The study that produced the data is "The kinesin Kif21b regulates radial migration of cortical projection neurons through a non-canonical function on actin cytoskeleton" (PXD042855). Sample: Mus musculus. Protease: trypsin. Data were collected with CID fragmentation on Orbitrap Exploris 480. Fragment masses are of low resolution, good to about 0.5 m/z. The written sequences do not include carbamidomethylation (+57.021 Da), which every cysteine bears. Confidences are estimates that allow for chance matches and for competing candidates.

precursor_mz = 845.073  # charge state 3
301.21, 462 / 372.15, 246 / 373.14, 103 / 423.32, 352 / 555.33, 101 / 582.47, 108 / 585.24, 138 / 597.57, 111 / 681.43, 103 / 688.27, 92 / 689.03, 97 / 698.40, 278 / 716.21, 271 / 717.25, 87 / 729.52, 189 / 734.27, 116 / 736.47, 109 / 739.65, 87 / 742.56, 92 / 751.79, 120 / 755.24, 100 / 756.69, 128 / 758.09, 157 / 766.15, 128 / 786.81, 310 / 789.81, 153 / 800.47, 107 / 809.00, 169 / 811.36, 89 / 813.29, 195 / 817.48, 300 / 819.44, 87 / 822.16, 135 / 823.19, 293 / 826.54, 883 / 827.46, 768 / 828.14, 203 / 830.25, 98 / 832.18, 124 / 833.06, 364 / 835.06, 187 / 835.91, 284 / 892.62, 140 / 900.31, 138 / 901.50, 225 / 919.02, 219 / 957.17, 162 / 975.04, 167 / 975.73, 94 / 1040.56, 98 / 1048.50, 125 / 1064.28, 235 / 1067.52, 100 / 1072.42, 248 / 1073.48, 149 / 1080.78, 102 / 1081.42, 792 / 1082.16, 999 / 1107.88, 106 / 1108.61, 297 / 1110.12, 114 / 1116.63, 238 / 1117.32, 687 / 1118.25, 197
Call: EEM[+15.9949]SQLTGQ[+0.9840]NSGDVNVEINVAPGK - 55% / EEM[+15.9949]SQLTGQN[+0.9840]SGDVNVEINVAPGK - 25% / EEM[+15.9949]SQLTGQNSGDVN[+0.9840]VEINVAPGK - 10% / EEM[+15.9949]SQLTGQNSGDVNVEINVAPGK selected as M+1 - 10%
Fragment assignments for the leading candidate:
y3+ +PGK	301.21
y4+ +A	372.15
y6+ +NV	585.24
y7+ +I	698.40
y10+ +NVE	1040.56
y19++	957.17
b6+	734.27
b18++	975.04
b20++ +NV	1081.42
b21++ +A	1117.32
b6-H2O+	716.21
b6-H2O+ 13C	717.25